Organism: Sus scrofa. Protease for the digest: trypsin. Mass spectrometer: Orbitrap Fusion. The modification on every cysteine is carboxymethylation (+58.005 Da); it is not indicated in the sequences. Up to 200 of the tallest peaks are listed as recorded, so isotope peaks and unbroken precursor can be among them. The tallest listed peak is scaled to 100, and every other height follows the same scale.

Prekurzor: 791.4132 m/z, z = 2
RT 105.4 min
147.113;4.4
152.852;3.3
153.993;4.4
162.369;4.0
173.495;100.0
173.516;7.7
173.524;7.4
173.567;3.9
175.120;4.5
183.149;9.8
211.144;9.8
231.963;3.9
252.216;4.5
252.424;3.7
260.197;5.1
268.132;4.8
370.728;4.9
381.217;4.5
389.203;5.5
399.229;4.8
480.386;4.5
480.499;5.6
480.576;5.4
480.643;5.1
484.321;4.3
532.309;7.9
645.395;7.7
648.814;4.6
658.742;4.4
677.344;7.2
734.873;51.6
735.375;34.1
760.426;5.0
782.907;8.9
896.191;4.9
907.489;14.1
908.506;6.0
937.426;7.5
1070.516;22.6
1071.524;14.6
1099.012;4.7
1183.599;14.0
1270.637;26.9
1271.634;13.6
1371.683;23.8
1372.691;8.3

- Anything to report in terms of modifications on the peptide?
  Yes, this peptide carries dioxidation on M6.

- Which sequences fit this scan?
  LPTSIM[Dioxidation]FDISNALK
Match confidence: good

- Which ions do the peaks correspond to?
  y1 = 147.11, y2 = 260.20, y5 = 532.31, y6 = 645.40, y7 = 760.43, y8 = 907.49, y9 = 1070.52, y10 = 1183.60, y11 = 1270.64, y12 = 1371.68, y13++ = 734.87, b2 = 211.14, b4 = 399.23, b8 = 937.43, y12-H2O++ = 677.34, b4-H2O = 381.22, a2 = 183.15, parent-NH3++ = 782.91, y13++ M+1 = 735.38, y9 M+1 = 1071.52, y11 M+1 = 1271.63, y12 M+1 = 1372.69

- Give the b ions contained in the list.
  b2, b4 and b8.

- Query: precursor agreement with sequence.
  Calculated m/z 791.4133 implies an error of -0.1 ppm.